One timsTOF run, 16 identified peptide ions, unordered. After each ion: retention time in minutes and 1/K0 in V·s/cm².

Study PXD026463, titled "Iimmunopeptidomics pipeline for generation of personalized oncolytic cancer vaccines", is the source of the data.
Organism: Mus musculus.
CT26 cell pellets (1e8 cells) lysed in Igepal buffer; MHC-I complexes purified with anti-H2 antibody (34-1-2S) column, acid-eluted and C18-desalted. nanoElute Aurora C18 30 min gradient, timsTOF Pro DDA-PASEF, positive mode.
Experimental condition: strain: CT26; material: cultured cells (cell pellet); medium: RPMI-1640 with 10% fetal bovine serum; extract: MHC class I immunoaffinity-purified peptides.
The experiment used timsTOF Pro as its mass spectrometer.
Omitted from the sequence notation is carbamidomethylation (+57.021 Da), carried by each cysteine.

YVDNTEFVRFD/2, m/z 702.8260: 21.5 min, 1/K0 0.994
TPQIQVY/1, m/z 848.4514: 16.4 min, 1/K0 0.980
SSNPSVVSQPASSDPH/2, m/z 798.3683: 11.8 min, 1/K0 1.071
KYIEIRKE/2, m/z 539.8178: 8.8 min, 1/K0 0.894
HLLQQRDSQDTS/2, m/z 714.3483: 8.6 min, 1/K0 0.980
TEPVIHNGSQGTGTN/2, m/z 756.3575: 10.2 min, 1/K0 1.015
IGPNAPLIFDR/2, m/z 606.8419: 22.3 min, 1/K0 0.928
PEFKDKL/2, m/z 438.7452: 13.9 min, 1/K0 0.806
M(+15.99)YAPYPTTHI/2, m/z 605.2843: 16.6 min, 1/K0 0.935
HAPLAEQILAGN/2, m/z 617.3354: 19.8 min, 1/K0 0.922
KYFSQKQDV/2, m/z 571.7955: 9.6 min, 1/K0 0.906
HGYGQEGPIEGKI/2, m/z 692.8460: 13.4 min, 1/K0 0.997
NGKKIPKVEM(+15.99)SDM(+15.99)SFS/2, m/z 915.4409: 11.0 min, 1/K0 1.142
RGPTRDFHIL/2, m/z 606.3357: 13.7 min, 1/K0 0.957
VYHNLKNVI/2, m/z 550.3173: 13.1 min, 1/K0 0.922
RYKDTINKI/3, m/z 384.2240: 9.1 min, 1/K0 0.707